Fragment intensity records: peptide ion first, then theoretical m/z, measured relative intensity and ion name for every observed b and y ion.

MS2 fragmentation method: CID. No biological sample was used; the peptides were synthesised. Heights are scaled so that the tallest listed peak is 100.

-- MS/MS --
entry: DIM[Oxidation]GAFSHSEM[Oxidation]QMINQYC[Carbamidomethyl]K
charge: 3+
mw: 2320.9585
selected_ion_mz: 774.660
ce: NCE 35
MZ  norm. int. (%)  assignment
229.118  2.2  b2
307.143  6.1  y2
376.154  8.3  b3
413.200  6.8  y6++
433.175  0.5  b4
438.189  0.7  b8++
470.207  18.6  y3
504.212  9.6  b5
546.227  8.3  b10++
598.265  19.8  y4
616.267  14.6  y9++
619.744  7.8  b11++
651.281  7.4  b6
683.774  58.4  b12++
712.308  92.6  y5
724.304  8.0  y11++
738.313  13.6  b7
749.294  100.0  b13++
805.836  29.8  b14++
825.392  56.5  y6
875.372  3.5  b8
909.884  9.4  y14++
926.887  42.9  b16++
945.403  9.4  y15++
956.433  7.6  y7
962.404  5.2  b9
973.913  18.8  y16++
1008.418  41.0  b17++
1047.431  66.8  y17++
1084.491  3.3  y8
1088.434  62.7  b18++
1091.446  7.1  b10
1103.973  18.0  y18++
1231.527  1.1  y9
1238.482  5.6  b11
1610.665  1.3  b14

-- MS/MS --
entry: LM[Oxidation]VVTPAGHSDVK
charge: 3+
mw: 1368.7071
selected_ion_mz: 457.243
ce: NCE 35
MZ  norm. int. (%)  assignment
147.113  7.2  y1
181.108  3.1  y3++
224.624  1.0  y4++
246.181  67.0  y2
261.127  23.9  b2
293.153  2.2  y5++
321.664  3.6  y6++
357.182  4.2  y7++
360.195  17.9  b3
361.208  6.3  y3
405.709  21.7  y8++
448.240  76.0  y4
461.744  2.8  b9++
505.767  20.6  y10++
555.301  98.1  y11++
560.311  47.2  b5
562.774  100.0  b11++
585.299  5.0  y5
612.308  7.0  b12++
628.819  11.2  y12++
642.321  7.9  y6
657.364  13.2  b6
713.358  4.4  y7
728.401  3.6  b7
785.423  2.9  b8
810.410  10.6  y8
911.458  3.8  y9
1010.527  0.6  y10
1124.541  0.2  b11

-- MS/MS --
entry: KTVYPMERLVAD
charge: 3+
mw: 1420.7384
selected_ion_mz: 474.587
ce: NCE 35
MZ  norm. int. (%)  assignment
134.045  1.2  y1
165.113  0.1  b3++
205.082  23.3  y2
230.150  0.2  b2
287.171  0.1  y5++
295.171  5.0  b5++
304.150  1.8  y3
329.218  0.5  b3
351.693  1.4  y6++
360.691  1.6  b6++
417.213  1.6  y7++
417.234  1.6  y4
425.212  2.6  b7++
465.739  4.4  y8++
492.282  4.0  b4
503.263  4.0  b8++
547.271  0.8  y9++
559.805  13.0  b9++
573.336  3.8  y5
589.334  5.5  b5
596.805  0.3  y10++
609.339  100.0  b10++
644.858  93.0  b11++
647.329  1.9  y11++
702.378  9.6  y6
720.375  1.5  b6
833.419  1.0  y7
849.417  0.1  b7
930.471  0.1  y8
1005.519  0.1  b8
1093.535  0.1  y9
1118.603  0.1  b9

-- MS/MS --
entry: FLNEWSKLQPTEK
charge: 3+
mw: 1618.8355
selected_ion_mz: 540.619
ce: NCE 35
MZ  norm. int. (%)  assignment
189.105  0.1  y3++
237.632  0.6  y4++
261.160  11.7  b2
276.155  0.3  y2
301.661  0.1  y5++
358.203  0.7  y6++
375.203  2.1  b3
377.203  0.4  y3
422.250  2.1  y7++
453.229  0.9  b7++
465.766  6.6  y8++
474.256  16.1  y4
504.245  3.1  b4
509.771  1.4  b8++
558.806  14.6  y9++
573.801  6.2  b9++
602.314  2.4  y5
622.327  0.5  b10++
623.327  11.2  y10++
680.349  100.0  y11++
690.325  1.5  b5
715.398  2.8  y6
736.891  19.9  y12++
737.372  19.9  b12++
777.357  0.8  b6
843.493  0.3  y7
905.452  1.1  b7
930.525  0.6  y8
1018.536  0.6  b8
1116.605  0.3  y9
1146.594  0.5  b9
1245.647  0.1  y10
1344.695  0.1  b11

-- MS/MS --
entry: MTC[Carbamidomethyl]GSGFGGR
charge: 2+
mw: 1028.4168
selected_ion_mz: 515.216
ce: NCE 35
MZ  norm. int. (%)  assignment
175.119  3.5  y1
232.140  1.2  y2
233.095  8.5  b2
247.130  1.1  y5++
289.162  7.2  y3
319.156  0.7  y7++
393.126  7.6  b3
399.172  28.1  y8++
436.230  100.0  y4
449.695  11.7  y9++
493.252  43.9  y5
537.180  1.4  b5
580.284  10.1  y6
594.201  1.3  b6
637.305  27.3  y7
741.269  3.9  b7
797.336  32.6  y8
798.291  11.2  b8
855.312  2.9  b9
898.384  4.7  y9

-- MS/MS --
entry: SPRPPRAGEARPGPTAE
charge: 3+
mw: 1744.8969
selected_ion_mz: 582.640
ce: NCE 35
MZ  norm. int. (%)  assignment
171.100  0.5  b3++
185.092  1.7  b2
219.098  5.1  y2
268.153  1.0  b5++
320.145  0.9  y3
341.193  9.3  b3
346.204  21.1  b6++
364.190  0.7  y7++
410.233  5.5  b8++
417.198  4.6  y4
438.246  3.5  b4
464.230  4.7  y9++
474.219  6.0  y5
474.754  29.9  b9++
492.741  3.8  y10++
510.273  29.8  b10++
528.259  9.9  y11++
535.299  5.2  b5
571.272  54.5  y6
588.323  2.7  b11++
606.310  5.1  y12++
636.850  3.5  b12++
654.836  4.7  y13++
665.360  1.4  b13++
691.400  3.1  b6
703.363  100.0  y14++
727.373  5.9  y7
762.437  2.7  b7
764.411  2.6  b15++
781.413  3.0  y15++
798.410  34.8  y8
819.458  2.0  b8
927.453  4.1  y9
948.501  2.0  b9
984.474  5.5  y10
1019.538  1.5  b10
1055.512  10.9  y11
1211.613  0.1  y12
1308.666  0.1  y13
1405.718  0.1  y14

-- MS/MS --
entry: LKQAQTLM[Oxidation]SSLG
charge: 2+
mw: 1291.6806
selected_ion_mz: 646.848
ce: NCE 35
MZ  norm. int. (%)  assignment
189.123  5.1  y2
242.186  11.0  b2
276.155  3.5  y3
363.187  13.9  y4
370.245  6.0  b3
392.240  0.3  b7++
441.282  16.9  b4
465.758  6.0  b8++
509.273  3.9  b9++
510.223  35.7  y5
552.790  32.2  b10++
569.341  71.6  b5
590.306  2.4  y11++
609.332  100.0  b11++
623.307  20.3  y6
670.388  19.4  b6
724.355  48.3  y7
783.472  49.1  b7
852.413  17.6  y8
923.450  7.1  y9
930.508  50.2  b8
1017.540  15.4  b9
1051.509  22.5  y10
1104.572  29.0  b10
1179.604  0.3  y11
1217.656  0.1  b11

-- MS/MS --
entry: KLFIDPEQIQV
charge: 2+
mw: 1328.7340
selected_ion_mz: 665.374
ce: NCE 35
MZ  norm. int. (%)  assignment
242.186  8.7  b2
246.145  17.0  y2
309.186  0.2  b5++
359.229  7.6  y3
389.255  4.8  b3
422.234  2.5  b7++
486.263  6.6  b8++
487.287  4.3  y4
502.339  46.8  b4
542.805  24.2  b9++
606.835  100.0  b10++
616.330  8.8  y5
617.366  43.8  b5
713.383  30.7  y6
714.419  9.8  b6
828.410  27.8  y7
843.461  13.6  b7
941.494  4.0  y8
971.520  32.5  b8
1084.604  64.9  b9
1088.562  4.6  y9
1201.646  0.3  y10
1212.662  2.4  b10

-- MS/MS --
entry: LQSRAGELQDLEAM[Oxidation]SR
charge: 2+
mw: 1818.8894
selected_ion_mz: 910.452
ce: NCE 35
MZ  norm. int. (%)  assignment
329.182  0.9  b3
409.186  0.4  y3
428.238  0.1  b8++
480.223  9.4  y4
483.221  0.2  y8++
485.283  4.5  b4
492.267  0.5  b9++
549.781  0.7  b10++
556.320  2.3  b5
604.285  1.7  y10++
606.323  1.3  b11++
609.266  2.1  y5
613.342  2.0  b6
668.314  2.7  y12++
706.362  2.4  b13++
722.350  50.4  y6
742.384  19.9  b7
746.365  4.1  y13++
779.880  3.7  b14++
789.881  4.2  y14++
823.396  2.5  b15++
837.377  9.6  y7
853.910  5.0  y15++
855.468  7.7  b8
965.436  3.8  y8
983.527  5.7  b9
1078.520  12.4  y9
1098.554  100.0  b10
1207.562  1.9  y10
1211.638  4.8  b11
1264.584  3.3  y11
1335.621  6.0  y12
1340.680  30.3  b12
1411.718  6.3  b13
1491.722  0.4  y13
1558.753  1.0  b14
1578.754  0.1  y14
1645.785  3.8  b15
1706.813  0.3  y15

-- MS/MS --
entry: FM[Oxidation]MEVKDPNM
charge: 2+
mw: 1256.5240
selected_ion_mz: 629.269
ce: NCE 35
MZ  norm. int. (%)  assignment
264.101  3.0  y2
295.111  27.4  b2
352.176  2.7  y6++
361.154  18.5  y3
426.152  17.0  b3
449.196  8.5  b7++
476.181  16.0  y4
482.217  31.2  y8++
554.744  100.0  b9++
555.194  54.0  b4
555.735  54.0  y9++
604.276  58.5  y5
654.263  25.4  b5
703.344  26.6  y6
782.358  5.7  b6
832.387  22.6  y7
897.384  21.7  b7
963.427  74.7  y8
994.437  5.0  b8
1108.480  8.8  b9
1110.463  3.9  y9

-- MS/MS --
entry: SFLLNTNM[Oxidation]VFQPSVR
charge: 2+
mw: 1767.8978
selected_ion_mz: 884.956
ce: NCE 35
MZ  norm. int. (%)  assignment
274.187  0.4  y2
348.192  5.5  b3
361.219  2.3  y3
416.737  0.3  y7++
458.272  100.0  y4
461.276  4.9  b4
490.255  0.2  y8++
547.277  2.0  y9++
575.319  2.7  b5
586.331  29.7  y5
597.800  0.1  y10++
654.822  2.7  y11++
676.366  4.0  b6
711.364  5.7  y12++
733.399  28.0  y6
767.906  6.6  y13++
832.468  9.0  y7
841.440  4.2  y14++
937.445  3.3  b8
979.503  6.2  y8
1036.513  11.2  b9
1093.546  12.6  y9
1183.582  16.1  b10
1194.594  14.4  y10
1308.636  17.2  y11
1311.640  74.5  b11
1421.721  4.1  y12
1495.725  0.6  b13
1594.793  4.5  b14
1681.873  0.1  y14